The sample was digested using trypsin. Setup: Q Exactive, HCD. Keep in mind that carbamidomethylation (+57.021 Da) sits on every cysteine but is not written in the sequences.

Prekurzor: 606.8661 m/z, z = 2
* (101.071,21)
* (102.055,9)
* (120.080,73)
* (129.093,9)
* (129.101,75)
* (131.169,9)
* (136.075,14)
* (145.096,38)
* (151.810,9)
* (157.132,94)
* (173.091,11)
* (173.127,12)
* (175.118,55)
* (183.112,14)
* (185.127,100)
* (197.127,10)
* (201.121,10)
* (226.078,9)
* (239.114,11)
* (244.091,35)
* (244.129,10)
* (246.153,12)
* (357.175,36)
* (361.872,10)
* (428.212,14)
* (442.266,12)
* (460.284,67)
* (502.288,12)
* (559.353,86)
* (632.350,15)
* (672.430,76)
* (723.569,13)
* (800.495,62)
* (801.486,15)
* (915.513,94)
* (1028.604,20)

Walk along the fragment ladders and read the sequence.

The 2+ precursor at m/z 606.8661 corresponds to a neutral mass of 1211.718 Da.

In the y series, reading runs from the C-terminus and begins at water plus a proton (19.018):
y1 175.118: +156.100 = R
y2 246.153: +71.035 = A
y4 460.284: +214.131 = a gap consistent with L/I + T
y5 559.353: +99.069 = V
y6 672.430: +113.077 = L/I
y7 800.495: +128.065 = Q
y8 915.513: +115.018 = D
y9 1028.604: +113.091 = L/I
Delta (MH+ - last y): 184.12 = a gap consistent with A + L/I

What the steps support is [gap 184.12]LDQLV[gap 214.131]AR; they leave the rest open. Leu and Ile weigh the same, so both are written L.

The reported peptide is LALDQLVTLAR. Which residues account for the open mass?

Gap 184.12 -> LA (184.121)
Gap 214.131 -> TL (214.132)
Whole peptide: calculated 1211.724 Da, measured 1211.718.

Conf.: 0.99
Fragment matches: 185.127 [b_2], 915.513 [y_8], 157.132 [a_2], 559.353 [y_5], 672.430 [y_6], 460.284 [y_4], 800.495 [y_7], 175.118 [y_1], 357.175 [LDQ internal], 244.091 [DQ internal], 101.071 [Q immonium], 1028.604 [y_9], 428.212 [ALDQ internal], 183.112 [VT-H2O internal], 246.153 [y_2], 442.266 [y_4-H2O], 173.127 [VT-CO internal], 201.121 [VT internal]